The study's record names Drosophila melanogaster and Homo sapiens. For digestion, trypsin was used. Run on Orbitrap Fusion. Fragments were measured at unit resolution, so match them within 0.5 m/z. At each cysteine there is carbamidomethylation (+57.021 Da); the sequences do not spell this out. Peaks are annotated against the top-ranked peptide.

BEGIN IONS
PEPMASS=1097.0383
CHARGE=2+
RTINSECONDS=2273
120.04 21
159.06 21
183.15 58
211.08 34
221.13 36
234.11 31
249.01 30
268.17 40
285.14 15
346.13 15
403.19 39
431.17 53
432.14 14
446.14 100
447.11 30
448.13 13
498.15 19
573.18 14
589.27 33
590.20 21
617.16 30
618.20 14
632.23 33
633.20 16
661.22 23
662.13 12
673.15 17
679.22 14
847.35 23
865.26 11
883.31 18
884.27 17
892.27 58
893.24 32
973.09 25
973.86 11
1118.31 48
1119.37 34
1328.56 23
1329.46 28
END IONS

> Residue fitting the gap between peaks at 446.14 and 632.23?
The residue mass of tryptophan (W) is 186.08, which matches the gap of 186.09.

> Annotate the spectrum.
234.11 y2 +SK, 446.14 y4 +PD, 632.23 y5 +W, 892.27 y7 +PY, 1118.31 y9 +PE, 1328.56 y11 +PL, 973.09 y16^2, 249.01 b2 +TF, 346.13 b3 +P, 679.22 b6 +IGY, 865.26 b7 +W, 498.15 b5-18, 661.22 b6-18, 847.35 b7-18, 221.13 a2, 431.17 a4, 120.04 imm(F), 159.06 imm(W), 447.11 y4 13C, 633.20 y5 13C, 662.13 b6-18 13C, 893.24 y7 13C, 1119.37 y9 13C

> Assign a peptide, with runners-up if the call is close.
TFPIGYWPLPEPYWPDSK
Confidence: very strong, 99%
Next best: none found

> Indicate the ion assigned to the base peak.
m/z 446.14 represents y4, namely the last 4 residues (PDSK), charge 1+.

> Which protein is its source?
Integrator complex subunit 6 (IntS6, Q9W485, Drosophila melanogaster), residues 295 to 312.